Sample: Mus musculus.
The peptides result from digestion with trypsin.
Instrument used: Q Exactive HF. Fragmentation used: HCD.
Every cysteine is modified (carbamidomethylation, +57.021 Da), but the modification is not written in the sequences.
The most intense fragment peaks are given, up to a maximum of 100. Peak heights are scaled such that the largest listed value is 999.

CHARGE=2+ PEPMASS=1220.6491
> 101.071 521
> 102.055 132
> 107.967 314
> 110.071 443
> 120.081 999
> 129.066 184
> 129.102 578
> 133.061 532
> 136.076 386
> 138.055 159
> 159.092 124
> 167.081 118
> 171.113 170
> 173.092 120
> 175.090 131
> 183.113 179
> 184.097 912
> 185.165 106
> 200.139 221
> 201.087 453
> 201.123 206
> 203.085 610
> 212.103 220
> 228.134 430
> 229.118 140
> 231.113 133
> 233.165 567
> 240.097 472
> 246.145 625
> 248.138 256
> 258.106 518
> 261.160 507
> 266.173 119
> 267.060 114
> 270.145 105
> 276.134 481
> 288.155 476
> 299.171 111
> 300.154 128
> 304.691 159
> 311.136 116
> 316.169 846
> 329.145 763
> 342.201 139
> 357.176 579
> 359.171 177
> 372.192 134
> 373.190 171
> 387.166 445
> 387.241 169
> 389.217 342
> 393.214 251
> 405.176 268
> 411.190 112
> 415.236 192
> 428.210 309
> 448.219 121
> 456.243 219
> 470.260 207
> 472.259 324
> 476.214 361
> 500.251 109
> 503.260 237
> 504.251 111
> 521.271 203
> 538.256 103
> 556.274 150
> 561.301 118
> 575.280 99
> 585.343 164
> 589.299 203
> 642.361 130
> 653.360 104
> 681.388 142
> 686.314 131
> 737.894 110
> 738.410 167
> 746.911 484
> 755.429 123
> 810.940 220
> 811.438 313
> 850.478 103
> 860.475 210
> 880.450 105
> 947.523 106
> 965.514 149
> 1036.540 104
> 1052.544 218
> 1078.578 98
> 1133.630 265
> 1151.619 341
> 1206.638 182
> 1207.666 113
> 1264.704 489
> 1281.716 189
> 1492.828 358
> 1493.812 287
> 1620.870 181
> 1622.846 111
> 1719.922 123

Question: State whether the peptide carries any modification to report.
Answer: Modified: yes (succinylation on K14).

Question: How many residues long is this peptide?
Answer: It has 22 residues.

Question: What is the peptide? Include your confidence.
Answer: MALVGLGVSHSVLK[Succinyl]QVAEQFLN
Assignment confidence: 0.90
Other possibilities: none in contention

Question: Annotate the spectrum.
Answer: immonium Q at 101.071 | immonium E at 102.055 | immonium H at 110.071 | immonium F at 120.081 | y1 at 133.061 | a2 at 175.090 | b2 at 203.085 | y2-18 at 228.134 | y2-17 at 229.118 | y2 at 246.145 | internal-QVA at 299.171 | internal-VAE at 300.154 | internal-AEQ-18 at 311.136 | b3 at 316.169 | internal-AEQ at 329.145 | internal-EQF-18 at 387.166 | a4 at 387.241 | internal-QFL at 389.217 | y3 at 393.214 | internal-EQF at 405.176 | b4 at 415.236 | internal-QVAE at 428.210 | internal-K[Succinyl]QV at 456.243 | internal-LK[Succinyl]Q at 470.260 | b5 at 472.259 | internal-AEQF at 476.214 | y4-18 at 503.260 | y4-17 at 504.251 | y4 at 521.271 | b6 at 585.343 | b7 at 642.361 | b14-18^2 at 737.894 | b14-17^2 at 738.410 | b14^2 at 746.911 | b15^2 at 810.940 | b15^2+i at 811.438 | b16^2 at 860.475 | b10-18 at 947.523 | b10 at 965.514 | b11 at 1052.544 | b12 at 1151.619 | b13 at 1264.704 | b14 at 1492.828 | b15 at 1620.870 | b16 at 1719.922

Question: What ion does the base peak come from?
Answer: m/z 120.081 is labelled immonium F, which refers to the immonium ion of phenylalanine.